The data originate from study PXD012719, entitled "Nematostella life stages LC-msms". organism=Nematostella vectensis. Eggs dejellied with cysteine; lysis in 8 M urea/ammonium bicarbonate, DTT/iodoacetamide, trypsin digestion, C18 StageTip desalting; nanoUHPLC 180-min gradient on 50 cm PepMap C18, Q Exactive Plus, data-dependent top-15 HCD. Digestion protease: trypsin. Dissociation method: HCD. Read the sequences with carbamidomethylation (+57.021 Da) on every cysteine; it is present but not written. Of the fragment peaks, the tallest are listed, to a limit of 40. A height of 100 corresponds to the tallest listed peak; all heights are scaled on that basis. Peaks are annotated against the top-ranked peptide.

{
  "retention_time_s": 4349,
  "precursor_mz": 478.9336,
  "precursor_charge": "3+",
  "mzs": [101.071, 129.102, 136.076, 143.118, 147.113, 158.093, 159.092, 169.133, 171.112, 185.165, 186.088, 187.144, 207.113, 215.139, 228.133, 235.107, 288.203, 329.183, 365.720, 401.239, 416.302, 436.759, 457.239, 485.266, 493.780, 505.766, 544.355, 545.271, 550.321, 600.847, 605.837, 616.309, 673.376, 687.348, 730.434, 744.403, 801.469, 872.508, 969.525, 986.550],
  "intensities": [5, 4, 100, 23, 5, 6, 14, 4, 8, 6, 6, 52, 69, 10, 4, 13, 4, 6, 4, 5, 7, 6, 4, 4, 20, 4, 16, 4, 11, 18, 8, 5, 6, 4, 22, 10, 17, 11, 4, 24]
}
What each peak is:
- 101.07: immonium Q
- 129.10: y1-H2O+
- 136.08: immonium Y
- 147.11: y1+
- 158.09: internal NA-CO
- 159.09: immonium W
- 186.09: internal NA
- 187.14: internal TI-CO
- 207.11: a2+
- 215.14: internal TI
- 228.13: internal IN
- 235.11: b2+
- 329.18: internal TIN
- 365.72: y5++
- 401.24: y6++
- 416.30: y3+
- 436.76: y7++
- 485.27: y8-NH3++
- 493.78: y8++
- 544.36: y4+
- 545.27: b5-H2O+
- 550.32: y9++
- 600.85: y10++
- 616.31: b6-H2O+
- 673.38: y11-H2O++
- 687.35: b7-H2O+
- 730.43: y5+
- 801.47: y6+
- 872.51: y7+
- 969.53: y8-NH3+
- 986.55: y8+
Sequences that fit:
1) AYTINAAWQLRK - 0.99
PTMs: none | Elemental formula: C66H103N19O17 | Calculated mass: 1433.7779 Da | Matched intensity: 87% | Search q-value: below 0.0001